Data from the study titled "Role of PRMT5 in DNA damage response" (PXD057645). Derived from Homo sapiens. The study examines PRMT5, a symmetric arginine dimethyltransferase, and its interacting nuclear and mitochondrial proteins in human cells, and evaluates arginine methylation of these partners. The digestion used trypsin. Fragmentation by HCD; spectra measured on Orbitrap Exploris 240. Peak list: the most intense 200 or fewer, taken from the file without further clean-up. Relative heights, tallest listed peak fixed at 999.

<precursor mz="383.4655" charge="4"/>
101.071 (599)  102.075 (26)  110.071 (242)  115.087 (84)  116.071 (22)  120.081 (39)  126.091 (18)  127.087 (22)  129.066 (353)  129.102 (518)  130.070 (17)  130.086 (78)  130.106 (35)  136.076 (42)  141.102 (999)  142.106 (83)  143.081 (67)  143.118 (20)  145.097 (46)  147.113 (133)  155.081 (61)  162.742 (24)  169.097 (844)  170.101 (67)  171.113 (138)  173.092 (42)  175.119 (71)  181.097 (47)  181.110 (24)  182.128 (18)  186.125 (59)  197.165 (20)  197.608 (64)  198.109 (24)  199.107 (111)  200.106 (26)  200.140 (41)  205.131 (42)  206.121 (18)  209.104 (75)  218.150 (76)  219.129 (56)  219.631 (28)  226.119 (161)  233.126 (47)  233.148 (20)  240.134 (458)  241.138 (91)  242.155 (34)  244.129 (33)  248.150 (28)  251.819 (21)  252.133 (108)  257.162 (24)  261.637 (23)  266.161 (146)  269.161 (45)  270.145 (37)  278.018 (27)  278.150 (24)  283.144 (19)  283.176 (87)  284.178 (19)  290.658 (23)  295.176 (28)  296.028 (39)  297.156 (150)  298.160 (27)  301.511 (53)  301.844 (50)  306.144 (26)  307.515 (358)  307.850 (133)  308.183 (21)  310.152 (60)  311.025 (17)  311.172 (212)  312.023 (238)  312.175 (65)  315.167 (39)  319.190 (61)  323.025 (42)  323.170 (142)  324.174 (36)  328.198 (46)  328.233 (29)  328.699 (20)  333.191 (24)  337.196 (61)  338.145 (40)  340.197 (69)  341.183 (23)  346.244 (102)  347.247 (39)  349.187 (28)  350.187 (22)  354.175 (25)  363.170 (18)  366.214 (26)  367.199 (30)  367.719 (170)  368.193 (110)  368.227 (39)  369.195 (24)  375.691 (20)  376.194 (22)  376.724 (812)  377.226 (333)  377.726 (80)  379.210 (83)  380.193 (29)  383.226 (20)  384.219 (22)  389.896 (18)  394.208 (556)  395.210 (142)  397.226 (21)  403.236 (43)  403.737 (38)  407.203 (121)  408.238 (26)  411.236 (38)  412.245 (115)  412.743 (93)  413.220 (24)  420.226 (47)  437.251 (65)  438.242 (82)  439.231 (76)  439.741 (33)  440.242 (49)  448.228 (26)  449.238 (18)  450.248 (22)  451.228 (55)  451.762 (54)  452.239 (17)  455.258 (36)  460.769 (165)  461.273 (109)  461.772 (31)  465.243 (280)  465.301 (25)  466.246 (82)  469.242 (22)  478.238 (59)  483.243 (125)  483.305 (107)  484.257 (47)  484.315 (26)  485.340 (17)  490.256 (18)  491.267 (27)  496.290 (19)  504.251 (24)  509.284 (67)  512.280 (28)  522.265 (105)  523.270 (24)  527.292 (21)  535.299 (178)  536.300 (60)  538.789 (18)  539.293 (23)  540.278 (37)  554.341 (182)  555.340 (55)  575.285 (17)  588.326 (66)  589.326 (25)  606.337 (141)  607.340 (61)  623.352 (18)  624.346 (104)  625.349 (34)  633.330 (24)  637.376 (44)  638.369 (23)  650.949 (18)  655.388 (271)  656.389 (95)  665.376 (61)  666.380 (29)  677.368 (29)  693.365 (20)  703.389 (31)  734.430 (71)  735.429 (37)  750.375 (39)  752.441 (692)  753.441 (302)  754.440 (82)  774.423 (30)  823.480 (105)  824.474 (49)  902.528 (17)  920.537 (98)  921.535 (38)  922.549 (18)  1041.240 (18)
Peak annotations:
m/z 147.11: y1 +K
m/z 218.15: y2 +A
m/z 346.24: y3 +K
m/z 483.31: y4 +H
m/z 242.16: y4++
m/z 554.34: y5 +A
m/z 655.39: y6 +T
m/z 328.20: y6++
m/z 752.44: y7 +P
m/z 376.72: y7++
m/z 823.48: y8 +A
m/z 412.25: y8++
m/z 920.54: y9 +P
m/z 460.77: y9++
m/z 307.52: y9+++
m/z 496.29: y10++ +A
m/z 129.07: b2 +GA
m/z 226.12: b3 +P
m/z 297.16: b4 +A
m/z 368.19: b5 +A
m/z 439.23: b6 +A
m/z 540.28: b7 +T
m/z 129.10: y1-H2O
m/z 130.09: y1-NH3
m/z 200.14: y2-H2O
m/z 328.23: y3-H2O
m/z 269.16: y5-NH3++
m/z 637.38: y6-H2O
m/z 319.19: y6-H2O++
m/z 734.43: y7-H2O
m/z 367.72: y7-H2O++
m/z 403.24: y8-H2O++
m/z 902.53: y9-H2O
m/z 451.76: y9-H2O++
m/z 522.27: b7-H2O
m/z 101.07: a2
m/z 340.20: a5
m/z 411.24: a6
m/z 512.28: a7
m/z 379.21: prec-NH3++++
m/z 115.09: internal-AA-CO
m/z 141.10: internal-AP-CO
m/z 143.08: internal-AA
m/z 145.10: internal-AT-CO
m/z 155.08: internal-AT-H2O
m/z 169.10: internal-AP
m/z 171.11: internal-PT-CO
m/z 173.09: internal-AT
m/z 181.10: internal-PT-H2O
m/z 181.11: internal-AH-CO
m/z 199.11: internal-PT
m/z 209.10: internal-AH
m/z 240.13: internal-APA
m/z 244.13: internal-AAT
m/z 252.13: internal-TAP-H2O
m/z 266.16: internal-HK
m/z 270.15: internal-TAP
m/z 310.15: internal-TAH
m/z 311.17: internal-APAA
m/z 315.17: internal-AAAT
m/z 337.20: internal-AHK
m/z 341.18: internal-ATAP
m/z 367.20: internal-PAPT
m/z 407.20: internal-PTAH
m/z 408.24: internal-AHKA
m/z 535.30: internal-PTAHK
m/z 606.34: internal-PTAHKA
m/z 110.07: immonium H
m/z 102.08: a2 isotope
m/z 130.07: b2 isotope
m/z 130.11: y1-H2O isotope
m/z 142.11: internal-AP-CO isotope
m/z 170.10: internal-AP isotope
m/z 241.14: internal-APA isotope
m/z 298.16: b4 isotope
m/z 307.85: y9+++ isotope
m/z 308.18: y9+++ 2nd isotope
m/z 312.18: internal-APAA isotope
m/z 328.70: y6++ isotope
m/z 347.25: y3 isotope
m/z 369.20: b5 isotope
m/z 377.23: y7++ isotope
m/z 377.73: y7++ 2nd isotope
m/z 403.74: y8-H2O++ isotope
m/z 412.74: y8++ isotope
m/z 461.27: y9++ isotope
m/z 461.77: y9++ 2nd isotope
m/z 523.27: b7-H2O isotope
m/z 536.30: internal-PTAHK isotope
m/z 555.34: y5 isotope
m/z 607.34: internal-PTAHKA isotope
m/z 656.39: y6 isotope
m/z 735.43: y7-H2O isotope
m/z 753.44: y7 isotope
m/z 754.44: y7 2nd isotope
m/z 921.54: y9 isotope
Peptide candidates:
1. GAPAAATAPAPTAHKAK	near certain, 99%
PTMs: none; Molecular formula: C67H111N21O20; Calculated mass: 1529.8314 Da; Precursor mass error: +1.0 ppm; Backbone bonds with an ion: 15 of 16; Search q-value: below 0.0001; Source protein: Histone H1.10 (H1-10, Q92522); Position in protein: 129-145; Species: Homo sapiens; Observed mass: 1529.833 Da; Stretches of unproven order: G1-A2